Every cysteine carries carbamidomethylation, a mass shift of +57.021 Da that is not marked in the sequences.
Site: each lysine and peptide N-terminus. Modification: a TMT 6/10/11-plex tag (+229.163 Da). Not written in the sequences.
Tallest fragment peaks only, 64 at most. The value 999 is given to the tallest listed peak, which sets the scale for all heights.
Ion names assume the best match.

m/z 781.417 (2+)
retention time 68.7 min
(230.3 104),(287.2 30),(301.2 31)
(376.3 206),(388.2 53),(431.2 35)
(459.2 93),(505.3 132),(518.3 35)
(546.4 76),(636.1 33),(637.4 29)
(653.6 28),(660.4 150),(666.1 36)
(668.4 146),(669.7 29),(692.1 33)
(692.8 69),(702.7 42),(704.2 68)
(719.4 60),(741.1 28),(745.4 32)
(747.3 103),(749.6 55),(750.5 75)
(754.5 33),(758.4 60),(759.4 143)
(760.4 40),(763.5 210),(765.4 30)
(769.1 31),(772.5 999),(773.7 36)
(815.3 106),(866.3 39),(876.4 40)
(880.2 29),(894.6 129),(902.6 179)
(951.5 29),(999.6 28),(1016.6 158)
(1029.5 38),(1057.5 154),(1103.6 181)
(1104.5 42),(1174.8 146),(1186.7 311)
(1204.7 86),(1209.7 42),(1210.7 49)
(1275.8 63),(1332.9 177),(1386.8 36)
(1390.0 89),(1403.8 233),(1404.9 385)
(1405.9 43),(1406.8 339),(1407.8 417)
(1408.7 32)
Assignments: 376.3 y1; 505.3 y2; 668.4 y3; 815.3 y4; 902.6 y5; 1016.6 y6; 1103.6 y7; 1174.8 y8; 1275.8 y9; 287.2 b1; 388.2 b2; 459.2 b3; 546.4 b4; 660.4 b5; 747.3 b6; 894.6 b7; 1057.5 b8; 1186.7 b9; 999.6 y6-NH3; 876.4 b7-H2O; 431.2 a3; 518.3 a4; 719.4 a6; 1029.5 a8; 772.5 prec-H2O++; 1104.5 y7 isotope
Best candidate: GTASNSFYEK [0.99]
Mods: only the fixed ones; Calculated monoisotopic mass: 1560.8190 Da; Intensity explained: 53%; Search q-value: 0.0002; From protein: RNA helicase (PAPYR_7785, A0ABQ8UFG0); Observed mass: 1560.819 Da; Order not shown by the fragments: none

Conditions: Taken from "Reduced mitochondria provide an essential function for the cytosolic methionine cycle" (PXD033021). Species of origin: Paratrimastix pyriformis. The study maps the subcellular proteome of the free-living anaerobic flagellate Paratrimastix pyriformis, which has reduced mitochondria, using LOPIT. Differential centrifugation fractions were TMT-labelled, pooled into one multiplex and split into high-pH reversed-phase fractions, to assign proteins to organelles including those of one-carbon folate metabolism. Sample details: material: cells; tmt channels: differential centrifugation subcellular fractions (LOPIT). The enzyme used for digestion was trypsin. Mass spectrometer: Orbitrap Fusion. Fragmentation method: CID. The fragment scans are low resolution (about ±0.5 m/z).